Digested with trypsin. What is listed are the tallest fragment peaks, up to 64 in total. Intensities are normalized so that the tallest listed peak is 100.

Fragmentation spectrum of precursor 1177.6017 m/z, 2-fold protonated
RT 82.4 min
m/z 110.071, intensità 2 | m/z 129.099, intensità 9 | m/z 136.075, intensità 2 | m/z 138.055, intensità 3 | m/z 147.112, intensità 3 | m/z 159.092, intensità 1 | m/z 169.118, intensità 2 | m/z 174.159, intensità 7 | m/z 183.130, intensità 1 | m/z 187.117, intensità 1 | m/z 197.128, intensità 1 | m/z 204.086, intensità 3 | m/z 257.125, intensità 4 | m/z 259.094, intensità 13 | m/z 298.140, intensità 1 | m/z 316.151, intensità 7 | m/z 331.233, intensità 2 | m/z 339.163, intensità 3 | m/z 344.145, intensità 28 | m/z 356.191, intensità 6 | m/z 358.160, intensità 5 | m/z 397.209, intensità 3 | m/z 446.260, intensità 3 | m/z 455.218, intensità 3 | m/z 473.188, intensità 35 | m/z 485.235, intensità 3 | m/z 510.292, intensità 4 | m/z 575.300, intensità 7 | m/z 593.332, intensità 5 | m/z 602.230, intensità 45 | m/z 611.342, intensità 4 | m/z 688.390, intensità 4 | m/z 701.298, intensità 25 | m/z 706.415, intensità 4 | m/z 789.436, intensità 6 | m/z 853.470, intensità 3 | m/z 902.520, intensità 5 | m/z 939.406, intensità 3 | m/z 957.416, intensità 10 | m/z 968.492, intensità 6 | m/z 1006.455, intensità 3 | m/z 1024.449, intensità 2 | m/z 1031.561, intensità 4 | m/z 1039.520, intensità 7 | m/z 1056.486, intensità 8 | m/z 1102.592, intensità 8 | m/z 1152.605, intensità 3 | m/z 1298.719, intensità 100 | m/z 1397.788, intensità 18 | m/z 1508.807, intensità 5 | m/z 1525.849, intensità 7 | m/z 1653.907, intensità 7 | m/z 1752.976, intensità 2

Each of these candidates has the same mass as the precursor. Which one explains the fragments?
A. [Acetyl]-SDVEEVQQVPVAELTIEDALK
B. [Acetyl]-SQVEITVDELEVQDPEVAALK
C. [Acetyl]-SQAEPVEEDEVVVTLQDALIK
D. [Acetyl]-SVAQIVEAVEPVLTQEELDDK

A, that is, [Acetyl]-SDVEEVQQVPVAELTIEDALK.

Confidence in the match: very high, 99%
Peak assignments: y1 147.112 | internal-VP 197.128 | internal-QQ 257.125 | internal-EE 259.094 | a3 316.151 | y3 331.233 | b3 344.145 | internal-VQQ 356.191 | internal-VEE 358.160 | internal-PVAE 397.209 | y4 446.260 | b4 473.188 | internal-EVQQ 485.235 | internal-PVAEL 510.292 | y5 575.300 | b5 602.230 | internal-PVAELT 611.342 | y6 688.390 | b6 701.298 | y7 789.436 | y8 902.520 | b8-H2O 939.406 | b8 957.416 | y9 1031.561 | b9 1056.486 | y10 1102.592 | y12 1298.719 | y13 1397.788 | y14-NH3 1508.807 | y14 1525.849 | y15 1653.907 | y16 1752.976